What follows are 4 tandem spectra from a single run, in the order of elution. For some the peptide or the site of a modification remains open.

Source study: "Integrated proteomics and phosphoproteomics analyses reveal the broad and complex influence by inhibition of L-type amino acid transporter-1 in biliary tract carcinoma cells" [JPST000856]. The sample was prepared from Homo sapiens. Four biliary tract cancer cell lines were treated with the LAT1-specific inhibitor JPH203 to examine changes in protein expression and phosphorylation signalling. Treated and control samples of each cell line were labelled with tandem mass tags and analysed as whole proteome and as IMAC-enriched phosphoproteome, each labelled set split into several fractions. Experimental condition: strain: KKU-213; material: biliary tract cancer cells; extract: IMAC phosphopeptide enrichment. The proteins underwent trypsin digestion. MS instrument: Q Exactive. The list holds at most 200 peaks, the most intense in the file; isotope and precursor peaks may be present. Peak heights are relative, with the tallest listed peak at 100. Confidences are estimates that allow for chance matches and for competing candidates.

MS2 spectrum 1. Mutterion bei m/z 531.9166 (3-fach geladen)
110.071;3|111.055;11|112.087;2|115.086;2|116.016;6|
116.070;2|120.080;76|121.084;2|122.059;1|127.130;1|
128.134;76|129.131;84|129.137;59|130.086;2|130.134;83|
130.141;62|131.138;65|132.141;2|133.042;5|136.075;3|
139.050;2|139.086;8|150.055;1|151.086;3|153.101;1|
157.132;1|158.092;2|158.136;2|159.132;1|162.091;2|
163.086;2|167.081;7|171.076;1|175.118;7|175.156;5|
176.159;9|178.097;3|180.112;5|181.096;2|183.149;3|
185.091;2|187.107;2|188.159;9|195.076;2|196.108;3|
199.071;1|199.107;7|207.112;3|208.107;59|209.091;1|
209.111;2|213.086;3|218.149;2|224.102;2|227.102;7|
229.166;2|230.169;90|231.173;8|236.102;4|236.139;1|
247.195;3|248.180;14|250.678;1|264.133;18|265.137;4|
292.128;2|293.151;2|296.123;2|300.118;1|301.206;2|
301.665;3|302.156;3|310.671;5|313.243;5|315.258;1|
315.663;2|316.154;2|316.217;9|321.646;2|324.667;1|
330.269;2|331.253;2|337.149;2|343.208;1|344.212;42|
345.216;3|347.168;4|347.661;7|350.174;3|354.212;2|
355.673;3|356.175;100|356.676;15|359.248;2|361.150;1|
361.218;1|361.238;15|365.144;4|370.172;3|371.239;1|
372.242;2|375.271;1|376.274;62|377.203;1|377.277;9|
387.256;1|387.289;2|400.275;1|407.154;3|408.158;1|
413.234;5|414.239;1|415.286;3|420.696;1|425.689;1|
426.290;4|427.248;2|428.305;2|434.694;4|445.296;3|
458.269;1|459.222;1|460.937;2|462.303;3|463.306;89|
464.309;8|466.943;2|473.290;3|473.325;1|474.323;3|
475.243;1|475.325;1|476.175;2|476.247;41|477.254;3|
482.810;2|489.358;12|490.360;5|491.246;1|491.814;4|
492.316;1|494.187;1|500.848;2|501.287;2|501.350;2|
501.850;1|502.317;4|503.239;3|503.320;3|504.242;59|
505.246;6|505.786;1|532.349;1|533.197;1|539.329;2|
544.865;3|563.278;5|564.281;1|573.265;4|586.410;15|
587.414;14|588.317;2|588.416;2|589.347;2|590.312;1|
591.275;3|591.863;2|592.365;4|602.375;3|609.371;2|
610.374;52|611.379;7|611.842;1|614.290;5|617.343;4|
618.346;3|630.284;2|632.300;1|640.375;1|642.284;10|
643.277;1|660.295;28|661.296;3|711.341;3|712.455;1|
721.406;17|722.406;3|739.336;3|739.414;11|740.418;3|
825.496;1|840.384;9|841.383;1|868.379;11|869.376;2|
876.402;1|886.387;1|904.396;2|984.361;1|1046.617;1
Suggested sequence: (+229.16)-NC(+57.02)SS(+79.97)PEFSK(+229.16) (0.98)
Precursor error: -2.0 ppm
Intensity explained: 63%
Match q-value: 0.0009
Protein: Copine-1 (CPNE1, Q99829)
Neutral mass: 1592.728 Da
Stretches of unproven order: S4-P5
Marked peaks:
120.08,F immonium
121.08,F immonium isotope
127.13,tag reporter
128.13,tag reporter
129.13,tag reporter
129.14,tag reporter
130.13,tag reporter
130.14,tag reporter
131.14,tag reporter
132.14,tag reporter isotope
133.04,C(cam) immonium
199.11,int(PE-CO)
209.09,int(PE-H2O)
227.10,int(PE)
230.17,whole tag
231.17,whole tag isotope
316.22,a1
344.21,b1
345.22,b1 isotope
359.25,y1-NH3
376.27,y1
377.28,y1 isotope
445.30,y2-H2O
463.31,y2
464.31,y2 isotope
476.25,a2
477.25,a2 isotope
504.24,b2
505.25,b2 isotope
563.28,a3
564.28,a3 isotope
573.27,b3-H2O
591.28,b3
592.37,y3-H2O
610.37,y3
611.38,y3 isotope
660.30,b4-H3PO4
661.30,b4-H3PO4 isotope
721.41,y4-H2O
722.41,y4-H2O isotope
739.41,y4
740.42,y4 isotope
886.39,b6-H3PO4
984.36,b6

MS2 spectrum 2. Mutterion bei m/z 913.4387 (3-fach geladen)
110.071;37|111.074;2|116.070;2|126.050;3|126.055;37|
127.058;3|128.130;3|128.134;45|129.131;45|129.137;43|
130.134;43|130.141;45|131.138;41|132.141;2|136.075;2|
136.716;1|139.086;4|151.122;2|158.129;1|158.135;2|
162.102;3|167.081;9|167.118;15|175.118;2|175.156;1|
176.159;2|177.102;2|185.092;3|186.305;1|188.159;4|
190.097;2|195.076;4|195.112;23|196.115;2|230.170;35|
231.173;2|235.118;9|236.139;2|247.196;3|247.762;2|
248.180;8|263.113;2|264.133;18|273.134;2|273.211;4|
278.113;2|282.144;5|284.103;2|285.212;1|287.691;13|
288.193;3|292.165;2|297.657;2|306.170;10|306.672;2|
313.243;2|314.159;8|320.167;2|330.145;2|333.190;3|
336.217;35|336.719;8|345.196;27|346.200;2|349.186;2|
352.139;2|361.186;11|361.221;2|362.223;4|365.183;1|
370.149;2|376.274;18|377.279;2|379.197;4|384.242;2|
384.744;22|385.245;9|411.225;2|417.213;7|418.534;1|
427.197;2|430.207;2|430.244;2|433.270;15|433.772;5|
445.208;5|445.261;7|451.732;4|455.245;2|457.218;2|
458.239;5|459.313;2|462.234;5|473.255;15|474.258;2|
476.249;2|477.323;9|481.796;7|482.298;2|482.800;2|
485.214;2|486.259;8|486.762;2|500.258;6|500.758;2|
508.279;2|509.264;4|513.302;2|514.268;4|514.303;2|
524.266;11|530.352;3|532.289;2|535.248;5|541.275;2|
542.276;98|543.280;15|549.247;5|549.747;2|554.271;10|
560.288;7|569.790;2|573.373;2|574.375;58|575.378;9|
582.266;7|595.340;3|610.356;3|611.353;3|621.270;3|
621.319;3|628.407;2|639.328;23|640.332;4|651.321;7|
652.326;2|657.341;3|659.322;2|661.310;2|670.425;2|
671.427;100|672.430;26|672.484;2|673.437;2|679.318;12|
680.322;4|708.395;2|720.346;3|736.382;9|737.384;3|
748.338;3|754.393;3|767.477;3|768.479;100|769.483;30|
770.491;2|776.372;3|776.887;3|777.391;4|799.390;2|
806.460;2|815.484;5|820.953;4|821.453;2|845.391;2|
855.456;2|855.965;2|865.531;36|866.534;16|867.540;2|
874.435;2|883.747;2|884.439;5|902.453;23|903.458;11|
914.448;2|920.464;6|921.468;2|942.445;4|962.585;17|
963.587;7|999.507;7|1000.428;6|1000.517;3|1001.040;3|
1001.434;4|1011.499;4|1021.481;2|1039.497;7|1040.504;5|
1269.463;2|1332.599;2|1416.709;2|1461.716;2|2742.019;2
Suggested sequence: (+229.16)-DQS(+79.97)PPPS(+79.97)PPPSYHPPPPPTK(+229.16) (0.40) / (+229.16)-DQSPPPS(+79.97)PPPS(+79.97)YHPPPPPTK(+229.16) (0.30) / (+229.16)-DQSPPPS(+79.97)PPPSY(+79.97)HPPPPPTK(+229.16) (0.15) / (+229.16)-DQS(+79.97)PPPSPPPS(+79.97)YHPPPPPTK(+229.16) (0.05)
Too few site-determining ions to place the modification firmly.
Protein: NHS-like protein 3 (NHSL3, Q9P206)
Neutral mass: 2737.294 Da
Marked peaks (first sequence):
110.07,H immonium
111.07,H immonium isotope
128.13,tag reporter
128.13,tag reporter
129.13,tag reporter
129.14,tag reporter
130.13,tag reporter
130.14,tag reporter
131.14,tag reporter
132.14,tag reporter isotope
136.08,Y immonium
167.08,int(PS-H2O)
167.12,int(PP-CO)
185.09,int(PS)
195.11,int(PP)
196.12,int(PP) isotope
230.17,whole tag
231.17,whole tag isotope
235.12,int(HP)
264.13,int(PPS-H2O)
282.14,int(PPS)
287.69,y3++
288.19,y3++ isotope
292.17,int(PPP)
336.22,y4++
336.72,y4++ isotope
345.20,b1
346.20,b1 isotope
376.27,y1
377.28,y1 isotope
379.20,int(PPPS)
384.74,y5++
385.25,y5++ isotope
433.27,y6++
433.77,y6++ isotope
445.21,int(PPSY)
445.26,a2
455.25,b2-H2O
459.31,y2-H2O
473.26,b2
474.26,b2 isotope
477.32,y2
481.80,y7++
482.30,y7++ isotope
482.80,y7++ 2nd isotope
485.21,int(PSYH)
542.28,b3-H3PO4
543.28,b3-H3PO4 isotope
574.38,y3
575.38,y3 isotope
582.27,int(PPSYH)
639.33,b4-H3PO4
640.33,b4-H3PO4 isotope
671.43,y4
672.43,y4 isotope
673.44,y4 2nd isotope
679.32,int(PPPSYH)
680.32,int(PPPSYH) isotope
736.38,b5-H3PO4
737.38,b5-H3PO4 isotope
768.48,y5
769.48,y5 isotope
770.49,y5 2nd isotope
820.95,y13++
821.45,y13++ isotope
855.46,y14-H3PO4++
855.97,y14-H3PO4++ isotope
865.53,y6
866.53,y6 isotope
867.54,y6 2nd isotope
962.59,y7
963.59,y7 isotope
1000.43,b7-H3PO4
1001.04,y17-H3PO4++
1001.43,b7-H3PO4 isotope

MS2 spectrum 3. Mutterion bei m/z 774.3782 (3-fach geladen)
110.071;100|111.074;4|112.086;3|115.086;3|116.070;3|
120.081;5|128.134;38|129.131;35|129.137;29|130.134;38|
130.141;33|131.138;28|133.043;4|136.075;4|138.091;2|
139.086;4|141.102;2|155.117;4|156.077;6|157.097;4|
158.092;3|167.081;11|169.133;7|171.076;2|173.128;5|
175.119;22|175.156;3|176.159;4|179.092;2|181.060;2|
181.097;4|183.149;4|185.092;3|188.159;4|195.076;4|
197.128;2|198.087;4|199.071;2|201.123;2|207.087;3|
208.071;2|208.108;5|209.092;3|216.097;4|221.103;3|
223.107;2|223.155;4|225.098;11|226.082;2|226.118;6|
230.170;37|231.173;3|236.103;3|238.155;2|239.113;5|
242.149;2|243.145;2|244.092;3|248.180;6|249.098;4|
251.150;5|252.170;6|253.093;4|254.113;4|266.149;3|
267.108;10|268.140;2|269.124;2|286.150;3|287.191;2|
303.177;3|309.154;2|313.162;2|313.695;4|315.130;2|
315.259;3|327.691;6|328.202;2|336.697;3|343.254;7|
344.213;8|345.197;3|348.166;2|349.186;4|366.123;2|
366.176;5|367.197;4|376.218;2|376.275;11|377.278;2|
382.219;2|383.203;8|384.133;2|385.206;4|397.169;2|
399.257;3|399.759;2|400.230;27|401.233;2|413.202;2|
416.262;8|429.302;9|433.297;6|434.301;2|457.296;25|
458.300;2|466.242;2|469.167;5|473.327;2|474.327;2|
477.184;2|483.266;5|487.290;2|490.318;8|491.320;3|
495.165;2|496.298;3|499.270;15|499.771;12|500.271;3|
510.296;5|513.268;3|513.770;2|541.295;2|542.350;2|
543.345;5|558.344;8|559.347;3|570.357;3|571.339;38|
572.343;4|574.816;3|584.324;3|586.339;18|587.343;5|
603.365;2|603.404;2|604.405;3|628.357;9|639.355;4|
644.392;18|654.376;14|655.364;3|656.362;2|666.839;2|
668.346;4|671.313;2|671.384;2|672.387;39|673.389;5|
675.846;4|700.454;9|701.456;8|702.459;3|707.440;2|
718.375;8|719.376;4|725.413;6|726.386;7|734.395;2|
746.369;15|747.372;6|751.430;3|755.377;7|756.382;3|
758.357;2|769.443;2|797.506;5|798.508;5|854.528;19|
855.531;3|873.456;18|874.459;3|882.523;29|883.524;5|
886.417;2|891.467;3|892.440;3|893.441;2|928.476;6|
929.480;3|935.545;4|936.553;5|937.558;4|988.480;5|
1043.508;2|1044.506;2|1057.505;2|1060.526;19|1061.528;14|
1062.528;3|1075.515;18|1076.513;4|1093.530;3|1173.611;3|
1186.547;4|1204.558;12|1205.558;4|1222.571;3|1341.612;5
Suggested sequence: (+229.16)-GGLNTPLHESDFSGVT(+79.97)PQR (0.95)
Precursor error: +3.3 ppm
Intensity explained: 59%
Protein: Cell division cycle 5-like protein (CDC5L, Q99459)
Neutral mass: 2320.113 Da
Stretches of unproven order: S10-D11, F12-T16
Marked peaks:
110.07,H immonium
111.07,H immonium isotope
112.09,R-NH3 immonium
120.08,F immonium
128.13,tag reporter
129.13,tag reporter
129.14,tag reporter
130.13,tag reporter
130.14,tag reporter
131.14,tag reporter
157.10,int(GV)
158.09,y1-NH3
175.12,y1
198.09,int(NT-H2O)
216.10,int(NT)
223.16,int(LH-CO)
226.12,int(PQ)
230.17,whole tag
231.17,whole tag isotope
239.11,int(HE-CO)
249.10,int(HE-H2O)
251.15,int(LH)
267.11,int(HE)
286.15,y2-NH3
287.19,b1
303.18,y2
344.21,b2
382.22,y3-H2O
383.20,y3-NH3
400.23,y3
401.23,y3 isotope
429.30,a3
457.30,b3
458.30,b3 isotope
469.17,int(HESD)
483.27,y4-H3PO4
510.30,b8++
543.35,a4
571.34,b4
572.34,b4 isotope
574.82,b9++
639.36,y6-H3PO4
644.39,a5
654.38,b5-H2O
655.36,b5-NH3
656.36,b5-NH3 isotope
666.84,b11-H2O++
671.31,y12-H3PO4++
672.39,b5
673.39,b5 isotope
675.85,b11++
726.39,y7-H3PO4
751.43,b6-H2O
769.44,b6
854.53,a7
855.53,a7 isotope
873.46,y8-H3PO4
874.46,y8-H3PO4 isotope
882.52,b7
883.52,b7 isotope
988.48,y9-H3PO4
1075.52,y10-H3PO4
1076.51,y10-H3PO4 isotope
1204.56,y11-H3PO4
1205.56,y11-H3PO4 isotope
1341.61,y12-H3PO4

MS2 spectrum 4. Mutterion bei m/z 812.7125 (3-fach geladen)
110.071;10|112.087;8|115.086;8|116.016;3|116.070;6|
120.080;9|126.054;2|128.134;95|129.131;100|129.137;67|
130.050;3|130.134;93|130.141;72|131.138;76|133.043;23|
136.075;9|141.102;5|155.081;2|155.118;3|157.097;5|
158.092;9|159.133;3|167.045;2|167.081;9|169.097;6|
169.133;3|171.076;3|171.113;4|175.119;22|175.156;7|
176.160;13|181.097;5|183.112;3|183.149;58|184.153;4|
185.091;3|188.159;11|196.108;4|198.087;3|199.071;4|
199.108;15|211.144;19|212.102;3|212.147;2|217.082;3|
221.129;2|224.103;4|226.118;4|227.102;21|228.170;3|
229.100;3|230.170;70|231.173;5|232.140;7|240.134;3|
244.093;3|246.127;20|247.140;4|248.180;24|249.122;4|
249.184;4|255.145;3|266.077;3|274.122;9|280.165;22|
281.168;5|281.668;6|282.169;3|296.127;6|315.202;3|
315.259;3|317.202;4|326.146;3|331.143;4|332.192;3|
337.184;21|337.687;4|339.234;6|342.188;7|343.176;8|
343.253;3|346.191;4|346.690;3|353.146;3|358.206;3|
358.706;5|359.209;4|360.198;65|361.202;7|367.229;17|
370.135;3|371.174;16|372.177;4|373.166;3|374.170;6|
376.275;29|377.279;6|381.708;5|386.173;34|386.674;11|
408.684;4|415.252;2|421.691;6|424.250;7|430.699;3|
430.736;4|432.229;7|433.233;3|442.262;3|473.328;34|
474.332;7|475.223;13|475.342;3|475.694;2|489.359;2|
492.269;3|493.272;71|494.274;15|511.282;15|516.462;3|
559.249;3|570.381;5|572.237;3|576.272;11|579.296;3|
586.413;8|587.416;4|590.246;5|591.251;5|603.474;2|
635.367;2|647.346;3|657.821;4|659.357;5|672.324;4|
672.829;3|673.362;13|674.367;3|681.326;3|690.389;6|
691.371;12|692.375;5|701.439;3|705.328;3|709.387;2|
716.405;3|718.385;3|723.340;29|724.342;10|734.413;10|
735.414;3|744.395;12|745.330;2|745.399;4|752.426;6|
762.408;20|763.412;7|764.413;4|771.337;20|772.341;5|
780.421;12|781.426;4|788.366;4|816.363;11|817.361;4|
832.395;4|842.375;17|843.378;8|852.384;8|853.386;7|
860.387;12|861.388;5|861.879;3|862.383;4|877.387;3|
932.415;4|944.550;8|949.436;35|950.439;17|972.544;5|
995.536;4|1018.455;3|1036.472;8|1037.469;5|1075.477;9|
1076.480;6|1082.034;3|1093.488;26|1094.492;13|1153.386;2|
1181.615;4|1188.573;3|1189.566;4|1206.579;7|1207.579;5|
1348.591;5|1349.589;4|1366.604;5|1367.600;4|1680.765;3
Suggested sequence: (+229.16)-HGS(+79.97)PTAPIC(+57.02)LGSPEFTDQGR (0.98)
Precursor error: +0.5 ppm
Intensity explained: 74%
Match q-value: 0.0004
Protein: Pleckstrin homology domain-containing family A member 7 (PLEKHA7, Q6IQ23)
Neutral mass: 2435.116 Da
Stretches of unproven order: P4-A6, P7-I8
Marked peaks:
110.07,H immonium
112.09,R-NH3 immonium
120.08,F immonium
128.13,tag reporter
129.13,tag reporter
129.14,tag reporter
130.13,tag reporter
130.14,tag reporter
131.14,tag reporter
133.04,C(cam) immonium
141.10,int(AP-CO)
157.10,int(SP-CO)
158.09,y1-NH3
167.08,int(SP-H2O)
169.10,int(AP)
171.11,int(LG)
175.12,y1
181.10,int(PT-H2O)
183.15,int(PI-CO)
184.15,int(PI-CO) isotope
185.09,int(SP)
199.07,int(TD-H2O)
199.11,int(PT)
211.14,int(PI)
212.15,int(PI) isotope
217.08,int(TD)
221.13,int(FT-CO)
227.10,int(PE)
230.17,whole tag
231.17,whole tag isotope
232.14,y2
244.09,int(DQ)
246.13,int(IC(+57.02)-CO)
247.14,b3-H3PO4++
249.12,int(FT)
274.12,int(IC(+57.02))
296.13,b3++
331.14,int(C(+57.02)LG)
339.23,a1
342.19,y3-H2O
343.18,y3-NH3
346.19,b5-H3PO4++
346.69,b5-H3PO4++ isotope
360.20,y3
361.20,y3 isotope
367.23,b1
371.17,int(PIC(+57.02))
372.18,int(PIC(+57.02)) isotope
374.17,int(PEF)
381.71,b6-H3PO4++
386.17,b5-H2O++
386.67,b5-H2O++ isotope
421.69,b6-H2O++
424.25,b2
430.70,b6++
475.22,y4
493.27,b3-H3PO4
494.27,b3-H3PO4 isotope
559.25,y5-NH3
576.27,y5
590.25,int(PEFTD)
591.25,b3
672.32,b10++
672.83,b10++ isotope
691.37,b5-H3PO4
692.38,b5-H3PO4 isotope
705.33,y6-H2O
723.34,y6
724.34,y6 isotope
762.41,b6-H3PO4
763.41,b6-H3PO4 isotope
764.41,b6-H3PO4 2nd isotope
771.34,b5-H2O
772.34,b5-H2O isotope
832.40,a6
842.38,b6-H2O
843.38,b6-H2O isotope
852.38,y7
853.39,y7 isotope
860.39,b6
861.39,b6 isotope
862.38,b6 2nd isotope
932.42,y8-NH3
949.44,y8
950.44,y8 isotope
972.54,b8-H3PO4
1018.46,y9-H2O
1036.47,y9
1037.47,y9 isotope
1075.48,y10-H2O
1076.48,y10-H2O isotope
1093.49,y10
1094.49,y10 isotope
1188.57,y11-H2O
1189.57,y11-H2O isotope
1206.58,y11
1207.58,y11 isotope
1348.59,y12-H2O
1349.59,y12-H2O isotope
1366.60,y12
1367.60,y12 isotope